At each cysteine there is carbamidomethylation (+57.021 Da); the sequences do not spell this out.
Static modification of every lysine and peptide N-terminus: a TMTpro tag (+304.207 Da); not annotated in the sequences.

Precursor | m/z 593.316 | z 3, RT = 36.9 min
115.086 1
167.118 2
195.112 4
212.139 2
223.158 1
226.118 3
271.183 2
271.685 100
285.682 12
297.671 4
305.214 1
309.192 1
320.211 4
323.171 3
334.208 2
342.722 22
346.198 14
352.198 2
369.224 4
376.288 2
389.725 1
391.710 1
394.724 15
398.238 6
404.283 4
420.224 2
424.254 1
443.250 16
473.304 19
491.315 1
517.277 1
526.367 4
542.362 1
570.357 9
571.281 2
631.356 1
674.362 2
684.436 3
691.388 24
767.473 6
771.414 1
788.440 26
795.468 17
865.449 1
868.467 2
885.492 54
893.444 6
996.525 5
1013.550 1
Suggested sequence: VS[Phospho]PPQPPPPQPPR
Reliability: almost certain, 99%
Modifications: phosphorylation on S2 | Formula: C72[13C]7H126N19[15N]2O23P | Monoisotopic mass: 1776.9249 Da | Share of listed intensity explained: 59% | Cleavages seen: 8 of 12 | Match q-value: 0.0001 | Source protein: Isoform 5 of Splicing factor 1 (SF1, Q15637-5) | Protein positions: 111-123
Peak labels: 167.118 [int. PP-CO], 195.112 [int. PP], 226.118 [int. PQ], 297.671 [y5++], 305.214 [whole tag], 323.171 [int. PPQ], 346.198 [y6++], 352.198 [y3-NH3+], 369.224 [y3+], 376.288 [a1+], 394.724 [y7++], 404.283 [b1+], 420.224 [int. PPQP], 443.250 [y8++], 473.304 [b2-H3PO4+], 517.277 [int. PPQPP], 570.357 [b3-H3PO4+], 571.281 [b2+], 674.362 [y6-NH3+], 691.388 [y6+], 771.414 [y7-NH3+], 788.440 [y7+], 795.468 [b5-H3PO4+], 865.449 [a5+], 868.467 [y8-NH3+], 885.492 [y8+], 893.444 [b5+], 996.525 [y9-NH3+], 1013.550 [y9+]

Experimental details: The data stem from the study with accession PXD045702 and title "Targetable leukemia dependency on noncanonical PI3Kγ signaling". Sample organism: Homo sapiens. The sample: extract: phosphopeptide enrichment (Fe-NTA). The protease used was trypsin. Tandem mass spectra were obtained on Orbitrap Fusion Lumos by means of HCD fragmentation.